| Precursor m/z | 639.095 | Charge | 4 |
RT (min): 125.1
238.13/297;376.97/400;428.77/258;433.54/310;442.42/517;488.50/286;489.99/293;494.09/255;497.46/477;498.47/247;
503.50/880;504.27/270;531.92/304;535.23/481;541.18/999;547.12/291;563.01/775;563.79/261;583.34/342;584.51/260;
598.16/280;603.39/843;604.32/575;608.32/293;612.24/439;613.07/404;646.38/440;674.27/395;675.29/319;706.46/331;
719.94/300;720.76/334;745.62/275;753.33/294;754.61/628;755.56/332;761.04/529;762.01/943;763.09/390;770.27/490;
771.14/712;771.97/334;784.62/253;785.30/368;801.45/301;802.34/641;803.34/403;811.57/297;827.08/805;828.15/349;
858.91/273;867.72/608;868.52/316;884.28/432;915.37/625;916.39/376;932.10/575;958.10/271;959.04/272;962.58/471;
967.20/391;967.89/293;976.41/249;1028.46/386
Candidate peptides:
* QNHIHGTLLQVFHLLQAYSDSK(+4): very high
PTMs: a SILAC label on K22; Molecular formula: C115H173[2H]4N33O33; Theoretical neutral mass: 2552.3438 Da; Bonds covered: 9 of 21; Source protein: tRNA (32-2'-O)-methyltransferase regulator THADA (THADA, Q6YHU6); Protein's organism: Homo sapiens
Explained peaks:
238.13: y2
603.39: y5
674.27: y6
802.34: y7
915.37: y8
1028.46: y9
706.46: y12(2+)
827.08: y14(2+)
962.58: y17(2+)
547.12: b14(3+)
976.41: b17(2+)
770.27: y13(2+) or b7-18
803.34: y7+i
916.39: y8+i

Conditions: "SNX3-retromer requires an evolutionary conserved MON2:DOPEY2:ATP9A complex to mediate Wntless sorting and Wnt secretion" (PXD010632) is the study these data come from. The sample comes from Homo sapiens. Conditions of this sample: strain: RPE-1; material: cell lysate; extract: GFP nanotrap immunoprecipitation; silac channels: GFP (light), GFP-SNX3 (medium), GFP-SNX12 (heavy). The proteins had been digested by trypsin. Measured on LTQ Orbitrap Velos (CID). Fragment masses are of low resolution, good to about 0.5 m/z.